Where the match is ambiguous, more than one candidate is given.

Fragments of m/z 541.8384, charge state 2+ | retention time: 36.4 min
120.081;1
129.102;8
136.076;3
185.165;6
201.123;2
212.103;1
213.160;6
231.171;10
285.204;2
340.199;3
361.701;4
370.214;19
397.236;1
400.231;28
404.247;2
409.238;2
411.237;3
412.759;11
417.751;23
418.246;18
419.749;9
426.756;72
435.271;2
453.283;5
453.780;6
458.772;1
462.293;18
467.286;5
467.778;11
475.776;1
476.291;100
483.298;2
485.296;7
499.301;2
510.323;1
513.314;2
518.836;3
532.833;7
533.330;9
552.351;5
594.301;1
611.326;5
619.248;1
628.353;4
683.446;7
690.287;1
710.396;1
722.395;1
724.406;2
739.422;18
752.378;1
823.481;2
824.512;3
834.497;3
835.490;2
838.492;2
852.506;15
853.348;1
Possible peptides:
* RKDPNKLVL	0.99
Modifications: none; Molecular formula: C48H87N15O13; Calculated mass: 1081.6608 Da; Precursor error: +1.4 ppm; Share of listed intensity explained: 77%; Backbone bonds with an ion: 6 of 8; Taxon: Homo sapiens
Explained peaks: int. PN at 212.103 | y2-H2O at 213.160 | y2 at 231.171 | b2 at 285.204 | int. PNK at 340.199 | b6-NH3(2+) at 361.701 | b6(2+) at 370.214 | b3 at 400.231 | b7-H2O(2+) at 417.751 | b7-NH3(2+) at 418.246 | b7(2+) at 426.756 | int. PNKL at 453.283 | b8-H2O(2+) at 467.286 | b8-NH3(2+) at 467.778 | b8(2+) at 476.291 | parent-H2O(2+) at 532.833 | parent-NH3(2+) at 533.330 | int. PNKLV at 552.351 | b5-NH3 at 594.301 | b5 at 611.326 | y6 at 683.446 | b6-NH3 at 722.395 | b6 at 739.422 | a7 at 824.512 | b7-H2O at 834.497 | b7 at 852.506

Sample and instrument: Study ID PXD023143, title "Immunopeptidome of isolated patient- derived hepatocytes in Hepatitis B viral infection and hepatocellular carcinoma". Organism: Homo sapiens. The sample: extract: HLA-I bound peptides (immunoprecipitation). No protease was used to prepare these peptides. Instrument = Orbitrap Fusion Lumos; fragmentation = HCD.